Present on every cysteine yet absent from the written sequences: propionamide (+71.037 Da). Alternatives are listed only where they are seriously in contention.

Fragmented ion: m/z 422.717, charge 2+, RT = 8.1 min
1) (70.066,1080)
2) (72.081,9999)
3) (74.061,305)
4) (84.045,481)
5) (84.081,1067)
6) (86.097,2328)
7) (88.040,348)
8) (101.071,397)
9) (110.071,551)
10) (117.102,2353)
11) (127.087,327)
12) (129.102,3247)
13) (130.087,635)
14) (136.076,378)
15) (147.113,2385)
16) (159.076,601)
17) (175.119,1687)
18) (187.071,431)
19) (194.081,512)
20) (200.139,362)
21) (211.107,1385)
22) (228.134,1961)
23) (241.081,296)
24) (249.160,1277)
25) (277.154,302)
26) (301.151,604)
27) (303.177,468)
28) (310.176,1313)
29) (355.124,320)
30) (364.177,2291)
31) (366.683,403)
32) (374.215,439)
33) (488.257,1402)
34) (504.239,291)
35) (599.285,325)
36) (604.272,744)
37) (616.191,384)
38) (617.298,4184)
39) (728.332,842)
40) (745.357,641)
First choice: VQENAQR
Match probability: 0.99
Other candidates: nothing close
Elemental formula: C33H57N13O13 | Calculated monoisotopic mass: 843.4199 Da | From protein: Multimerin-2 (MMRN2, E1BJW3) | Position in protein: 294-300 | Species: Bos taurus | Observed mass: 843.419 Da | Order not fixed by the main ion series: none
Identified fragments:
- Imm-V, 72.081
- y5, 617.298
- y6-H2O(2+), 364.177
- b2, 228.134
- y1, 175.119
- y4, 488.257
- b2-NH3, 211.107
- y6-NH3, 728.332
- y6, 745.357
- Imm-E-H2O, 84.045
- y2, 303.177
- y3, 374.215
- Imm-Q, 101.071
- a2, 200.139
- y5-H2O, 599.285

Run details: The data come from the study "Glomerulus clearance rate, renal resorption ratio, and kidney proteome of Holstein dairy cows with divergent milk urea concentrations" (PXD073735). This sample is of Bos taurus origin. Conditions of this sample: strain: German Holstein; material: kidney cortex and medulla; medium: total mixed ration, 15% crude protein. Digested with trypsin. The instrument in this experiment was Q Exactive HF.